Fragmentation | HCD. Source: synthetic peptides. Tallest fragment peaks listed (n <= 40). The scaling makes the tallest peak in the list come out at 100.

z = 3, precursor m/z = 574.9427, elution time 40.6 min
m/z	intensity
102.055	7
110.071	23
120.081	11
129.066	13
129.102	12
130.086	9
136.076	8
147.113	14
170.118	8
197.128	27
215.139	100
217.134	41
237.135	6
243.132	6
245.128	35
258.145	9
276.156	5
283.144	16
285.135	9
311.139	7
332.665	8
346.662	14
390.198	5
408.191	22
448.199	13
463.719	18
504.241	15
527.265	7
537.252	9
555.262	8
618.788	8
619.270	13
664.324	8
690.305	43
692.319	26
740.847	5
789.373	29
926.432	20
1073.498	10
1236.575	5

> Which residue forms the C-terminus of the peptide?
K, lysine.

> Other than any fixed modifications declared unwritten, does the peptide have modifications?
No modification to report.

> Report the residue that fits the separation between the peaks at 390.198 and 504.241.
Observed 114.043, residue mass 114.043, matched to asparagine (N).

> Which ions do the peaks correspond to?
147.11 y1, 276.16 y2, 390.20 y3, 504.24 y4, 619.27 y5, 690.31 y6, 789.37 y7, 926.43 y8, 463.72 y8^2+, 1073.50 y9, 537.25 y9^2+, 1236.58 y10, 618.79 y10^2+, 692.32 y11^2+, 740.85 y12^2+, 243.13 b2, 129.10 y1-H2O, 130.09 y1-NH3, 258.15 y2-H2O, 102.06 a1, 215.14 a2, 217.13 PF-CO internal, 237.14 HV internal, 245.13 PF internal, 283.14 FY-CO internal, 285.14 FH internal, 311.14 FY internal, 408.19 PFY internal, 448.20 YFH internal, 555.26 PFYF internal, 110.07 imm H, 120.08 imm F, 136.08 imm Y

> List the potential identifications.
* EIPFYFHVADNNEK | 0.99

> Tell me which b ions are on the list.
b2.

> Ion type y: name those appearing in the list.
y1, y2, y3, y4, y5, y6, y7, y8, y9, y10, y11 and y12.

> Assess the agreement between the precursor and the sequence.
Computed m/z 574.9423, giving +0.8 ppm error.

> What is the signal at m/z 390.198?
Ion y3 is the peak at m/z 390.198: the last 3 residues (NEK), charge 1+.